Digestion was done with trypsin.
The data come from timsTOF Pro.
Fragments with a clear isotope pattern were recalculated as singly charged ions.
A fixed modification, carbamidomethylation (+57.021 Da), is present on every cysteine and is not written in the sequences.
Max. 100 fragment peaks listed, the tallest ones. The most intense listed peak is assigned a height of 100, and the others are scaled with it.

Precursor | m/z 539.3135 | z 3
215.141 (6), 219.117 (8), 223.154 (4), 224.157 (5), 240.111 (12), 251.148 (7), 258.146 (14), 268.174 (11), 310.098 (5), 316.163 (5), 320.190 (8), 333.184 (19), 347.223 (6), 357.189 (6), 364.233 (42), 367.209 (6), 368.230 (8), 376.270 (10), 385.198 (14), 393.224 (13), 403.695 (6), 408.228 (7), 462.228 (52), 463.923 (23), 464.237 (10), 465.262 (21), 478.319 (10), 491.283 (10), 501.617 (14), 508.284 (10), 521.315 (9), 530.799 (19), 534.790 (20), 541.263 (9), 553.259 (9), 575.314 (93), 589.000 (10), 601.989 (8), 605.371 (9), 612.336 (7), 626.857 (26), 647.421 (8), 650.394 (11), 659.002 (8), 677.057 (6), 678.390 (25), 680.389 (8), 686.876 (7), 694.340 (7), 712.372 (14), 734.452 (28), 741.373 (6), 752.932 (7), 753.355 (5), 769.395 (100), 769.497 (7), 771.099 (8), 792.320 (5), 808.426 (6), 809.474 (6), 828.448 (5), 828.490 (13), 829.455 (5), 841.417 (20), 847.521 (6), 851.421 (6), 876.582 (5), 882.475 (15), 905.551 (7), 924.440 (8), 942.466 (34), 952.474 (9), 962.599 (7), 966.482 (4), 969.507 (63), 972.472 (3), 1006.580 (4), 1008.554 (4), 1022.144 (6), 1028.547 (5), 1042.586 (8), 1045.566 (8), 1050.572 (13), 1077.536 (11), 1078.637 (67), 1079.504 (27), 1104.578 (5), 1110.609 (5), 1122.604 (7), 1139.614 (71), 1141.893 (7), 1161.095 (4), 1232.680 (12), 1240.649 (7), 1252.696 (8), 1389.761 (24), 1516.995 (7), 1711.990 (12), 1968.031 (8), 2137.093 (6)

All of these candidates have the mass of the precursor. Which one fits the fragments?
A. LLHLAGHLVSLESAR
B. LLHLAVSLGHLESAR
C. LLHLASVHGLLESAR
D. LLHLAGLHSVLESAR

B.

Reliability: 99%
Interpreted peaks: 769.395 y7, 575.314 y5, 1139.614 y11, 969.507 y9, 462.228 y4, 364.233 b3, 734.452 b7, 626.857 y12^2+, 1389.761 y13, 463.923 y13^3+, 534.790 y10^2+, 333.184 y3, 882.475 y8, 385.198 y7^2+, 501.617 y14^3+, 712.372 y6, 258.146 AVS internal, 1050.572 y10-H2O, 521.315 b10^2+, 952.474 y9-NH3, 1252.696 y12, 647.421 b6, 251.148 LH internal, 686.876 y13-NH3^2+, 316.163 y3-NH3, 223.154 LH-CO internal